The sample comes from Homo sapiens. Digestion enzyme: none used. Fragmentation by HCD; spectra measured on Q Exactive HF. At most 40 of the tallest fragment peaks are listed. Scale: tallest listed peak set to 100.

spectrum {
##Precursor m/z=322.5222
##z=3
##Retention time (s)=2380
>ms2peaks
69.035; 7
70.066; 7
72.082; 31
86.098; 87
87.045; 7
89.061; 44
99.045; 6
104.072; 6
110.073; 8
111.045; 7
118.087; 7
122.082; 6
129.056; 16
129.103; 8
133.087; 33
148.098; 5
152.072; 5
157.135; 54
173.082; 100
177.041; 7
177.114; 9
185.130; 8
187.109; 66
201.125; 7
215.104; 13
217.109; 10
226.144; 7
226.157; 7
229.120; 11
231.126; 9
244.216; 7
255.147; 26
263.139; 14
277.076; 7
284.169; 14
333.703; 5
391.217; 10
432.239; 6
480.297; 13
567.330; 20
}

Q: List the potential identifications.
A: ALDVSPKHV [confident, 99%]

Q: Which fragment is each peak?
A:
ion	m/z
imm. L/I	86.098
internal VS	187.109
a2	157.135
imm. V	72.082
y2	255.147
y5	567.330
y5++	284.169
y4	480.297
internal DV	215.104
internal LD	229.120
y7++	391.217
b2	185.130
imm. H	110.073
internal PK	226.157
imm. P	70.066
internal LD-CO	201.125
y1	118.087
y6++	333.703

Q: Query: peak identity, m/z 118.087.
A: The peak at m/z 118.087 is y1: the last residue (V), charge 1+.